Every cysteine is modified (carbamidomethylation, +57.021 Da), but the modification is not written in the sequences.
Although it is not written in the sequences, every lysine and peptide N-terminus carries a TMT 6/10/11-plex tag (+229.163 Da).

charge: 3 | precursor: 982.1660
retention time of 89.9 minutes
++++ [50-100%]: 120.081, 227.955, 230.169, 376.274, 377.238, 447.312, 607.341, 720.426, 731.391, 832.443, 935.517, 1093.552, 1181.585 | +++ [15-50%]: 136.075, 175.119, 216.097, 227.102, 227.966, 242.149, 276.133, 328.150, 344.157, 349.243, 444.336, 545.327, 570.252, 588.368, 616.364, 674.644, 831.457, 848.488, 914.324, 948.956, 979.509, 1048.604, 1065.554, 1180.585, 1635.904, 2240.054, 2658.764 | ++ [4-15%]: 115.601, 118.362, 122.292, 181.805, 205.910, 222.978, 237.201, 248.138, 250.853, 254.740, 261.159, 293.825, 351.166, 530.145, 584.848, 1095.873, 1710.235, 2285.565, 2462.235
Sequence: FPAADTFNSPETNQFLSQLCAK (confidence 99%)
Mods: only the fixed ones
Calculated monoisotopic mass: 2943.4842 Da
Error: -2.7 ppm
Share of listed intensity explained: 72%
Bonds covered: 15 of 21
Interpreted peaks: 607.341 y3, 935.517 y6, 120.081 imm(F), 731.391 b5, 720.426 y4, 230.169 cleaved tag, 377.238 b1, 447.312 y2, 376.274 y1, 832.443 b6, 1093.552 b8, 1181.585 b9 M+1, 1180.585 b9, 979.509 b7, 616.364 b4, 227.102 internal PE, 1048.604 y7, 216.097 internal TN, 545.327 b3, 349.243 a1, 570.252 internal PETNQ, 848.488 y5, 242.149 internal QL, 1065.554 a8, 328.150 internal PET, 831.457 y5-17, 588.368 a4, 344.157 internal TNQ, 276.133 internal QF, 261.159 internal FL, 248.138 internal QF-28

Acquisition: In terms of species, the sample is from Drosophila melanogaster. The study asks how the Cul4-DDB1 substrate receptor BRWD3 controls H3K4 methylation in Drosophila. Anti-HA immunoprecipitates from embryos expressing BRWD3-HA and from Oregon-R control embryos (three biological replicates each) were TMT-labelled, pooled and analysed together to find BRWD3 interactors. Experimental condition: material: embryos; time: 18-24 h after egg laying; extract: anti-HA immunoprecipitation; mixed conditions: BRWD3-HA IP and Oregon-R control IP, 3 replicates each. The sample was digested using trypsin. Spectra were acquired by HCD fragmentation; the instrument was Orbitrap Fusion.